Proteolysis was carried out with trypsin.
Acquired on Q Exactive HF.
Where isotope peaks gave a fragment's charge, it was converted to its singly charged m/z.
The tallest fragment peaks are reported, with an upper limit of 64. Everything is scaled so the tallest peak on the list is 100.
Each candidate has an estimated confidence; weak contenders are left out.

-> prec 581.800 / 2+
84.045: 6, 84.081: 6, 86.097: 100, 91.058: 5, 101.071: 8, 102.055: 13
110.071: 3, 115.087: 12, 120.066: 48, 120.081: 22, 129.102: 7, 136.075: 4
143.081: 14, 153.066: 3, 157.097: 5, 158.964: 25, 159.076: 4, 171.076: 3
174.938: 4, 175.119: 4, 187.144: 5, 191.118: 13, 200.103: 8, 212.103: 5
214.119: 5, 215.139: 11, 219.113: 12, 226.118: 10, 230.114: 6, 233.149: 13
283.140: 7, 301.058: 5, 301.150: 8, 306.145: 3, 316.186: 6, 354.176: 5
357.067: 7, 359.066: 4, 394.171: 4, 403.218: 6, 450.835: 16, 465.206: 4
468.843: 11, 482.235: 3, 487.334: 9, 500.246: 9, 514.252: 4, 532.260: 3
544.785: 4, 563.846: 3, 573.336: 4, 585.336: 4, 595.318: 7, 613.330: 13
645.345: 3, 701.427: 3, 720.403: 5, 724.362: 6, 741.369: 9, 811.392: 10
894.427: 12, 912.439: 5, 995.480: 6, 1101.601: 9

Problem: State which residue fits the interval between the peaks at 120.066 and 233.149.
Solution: Difference 113.083, in line with leucine or isoleucine (L/I) (residue mass 113.084).

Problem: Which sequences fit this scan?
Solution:
#1 AAGTAQIESTLT: 0.99

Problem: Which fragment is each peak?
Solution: {"E-H2O immonium": 84.045, "L/I immonium": 86.097, "Q immonium": 101.071, "y1-H2O": 102.055, "a2": 115.087, "y1": 120.066, "b2": 143.081, "int. GT": 159.076, "b3": 200.103, "int. AGT-H2O": 212.103, "y2-H2O": 215.139, "int. AGT": 230.114, "y2": 233.149, "b4-H2O": 283.140, "b4": 301.150, "y3-H2O": 316.186, "b5-H2O": 354.176, "y4-H2O": 403.218, "b6-H2O": 482.235, "b6": 500.246, "y5-H2O": 532.260, "a7": 585.336, "b7-H2O": 595.318, "b7": 613.330, "y6-H2O": 645.345, "b8-H2O": 724.362, "b9-H2O": 811.392, "b10-H2O": 912.439}